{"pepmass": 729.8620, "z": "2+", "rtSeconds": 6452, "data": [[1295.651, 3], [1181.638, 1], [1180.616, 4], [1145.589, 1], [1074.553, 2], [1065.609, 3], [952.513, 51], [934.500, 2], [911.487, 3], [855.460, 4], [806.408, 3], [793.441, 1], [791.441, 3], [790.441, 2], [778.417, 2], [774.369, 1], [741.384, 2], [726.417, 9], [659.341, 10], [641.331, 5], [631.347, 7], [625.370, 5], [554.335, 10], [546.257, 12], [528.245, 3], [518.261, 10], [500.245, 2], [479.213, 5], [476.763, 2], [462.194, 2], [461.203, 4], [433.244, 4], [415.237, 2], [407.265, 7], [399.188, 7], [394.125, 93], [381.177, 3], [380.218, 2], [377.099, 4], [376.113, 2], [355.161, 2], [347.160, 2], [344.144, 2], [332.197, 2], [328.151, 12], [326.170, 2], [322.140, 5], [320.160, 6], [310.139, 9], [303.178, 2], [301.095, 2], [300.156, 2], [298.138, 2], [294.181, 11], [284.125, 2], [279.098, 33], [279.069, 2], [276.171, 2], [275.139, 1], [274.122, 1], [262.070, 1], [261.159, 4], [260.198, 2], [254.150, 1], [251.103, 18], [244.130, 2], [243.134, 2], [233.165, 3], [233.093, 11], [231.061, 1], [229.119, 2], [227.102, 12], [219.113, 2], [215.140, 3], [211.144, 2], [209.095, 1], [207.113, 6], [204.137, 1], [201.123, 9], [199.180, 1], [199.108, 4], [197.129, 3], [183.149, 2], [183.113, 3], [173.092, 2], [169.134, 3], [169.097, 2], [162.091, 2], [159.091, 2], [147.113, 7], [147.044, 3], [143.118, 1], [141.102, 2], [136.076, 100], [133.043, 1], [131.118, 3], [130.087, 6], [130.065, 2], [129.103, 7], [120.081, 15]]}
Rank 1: YDDLPETAFLFK, probability 0.99
Modified residues: none
Monoisotopic mass: 1457.7078 Da
Precursor mass error: +1.1 ppm
Intensity explained: 76%
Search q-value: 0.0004
Neutral mass: 1457.709 Da
Labelled peaks: 136.076 = immonium Y | 394.125 = b3 | 952.513 = y8 | 279.098 = b2 | 251.103 = a2 | 120.081 = immonium F | 546.257 = int. PETAF | 227.102 = int. PE | 328.151 = int. PET | 294.181 = y2 | 554.335 = y4 | 659.341 = int. PETAFL | 310.139 = int. PET-18 | 726.417 = y6 | 201.123 = int. DL-28 | 399.188 = int. PETA | 407.265 = y3 | 129.103 = y1-18 | 147.113 = y1 | 130.087 = y1-17 | 320.160 = int. TAF | 625.370 = y5 | 855.460 = y7 | 433.244 = int. TAFL | 199.108 = int. PE-28 | 1180.616 = y10 | 261.159 = int. FL | 233.165 = int. FL-28 | 1295.651 = y11 | 332.197 = int. AFL | 376.113 = b3-18 | 344.144 = int. DDL | 326.170 = int. DLP | 476.763 = y8^2 | 934.500 = y8-18 | 211.144 = int. LP | 183.149 = int. LP-28 | 219.113 = int. AF | 173.092 = int. TA | 276.171 = y2-18 | 229.119 = int. DL | 231.061 = int. DD

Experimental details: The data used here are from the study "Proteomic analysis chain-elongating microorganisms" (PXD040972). Recorded for this sample: organism: Clostridium kluyveri-dominated enrichment culture; material: cell pellet; medium: mineral medium. Digestion: trypsin. Which instrument and fragmentation? Q Exactive and HCD.